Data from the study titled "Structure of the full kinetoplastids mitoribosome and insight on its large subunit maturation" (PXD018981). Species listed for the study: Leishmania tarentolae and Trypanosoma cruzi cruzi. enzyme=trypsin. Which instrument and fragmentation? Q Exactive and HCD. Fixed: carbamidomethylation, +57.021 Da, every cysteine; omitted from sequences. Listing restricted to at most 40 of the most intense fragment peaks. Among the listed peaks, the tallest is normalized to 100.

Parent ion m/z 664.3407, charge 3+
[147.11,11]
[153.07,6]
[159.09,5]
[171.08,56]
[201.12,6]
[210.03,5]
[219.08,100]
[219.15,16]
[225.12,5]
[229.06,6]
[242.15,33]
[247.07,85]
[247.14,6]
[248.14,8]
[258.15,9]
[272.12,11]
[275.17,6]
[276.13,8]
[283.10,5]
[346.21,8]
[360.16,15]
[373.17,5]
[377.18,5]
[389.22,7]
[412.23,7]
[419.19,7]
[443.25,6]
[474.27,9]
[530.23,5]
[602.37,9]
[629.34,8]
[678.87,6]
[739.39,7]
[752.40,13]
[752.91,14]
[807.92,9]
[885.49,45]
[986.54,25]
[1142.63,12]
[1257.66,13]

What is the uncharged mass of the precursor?
The neutral mass is 1990.000 Da, from (m/z − 1.00728) × 3.

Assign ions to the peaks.
147.11 y1+ +K
275.17 y2+ +Q
346.21 y3+ +A
474.27 y4+ +Q
602.37 y5+ +K
885.49 y7+ +PW
443.25 y7++
986.54 y8+ +T
1142.63 y10+ +GV
1257.66 y11+ +D
629.34 y11++
678.87 y12++ +V
752.40 y13++ +F
247.07 b2+ +DM
360.16 b3+ +L
258.15 y2-NH3+
807.92 y14-NH3++
229.06 b2-H2O+
219.08 a2+
201.12 VT internal
219.15 FV-CO internal
242.15 LQ internal
247.14 FV internal
248.14 QF-CO internal
272.12 VDG internal
276.13 QF internal
373.17 DGVT internal
389.22 LQF internal
412.23 PWK internal
419.19 FVDG internal
739.39 PWKQAQ internal
159.09 Imm-W
752.91 y13++ isotope

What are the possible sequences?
{"DMLQFVDGVTPWKQAQK": "99%"}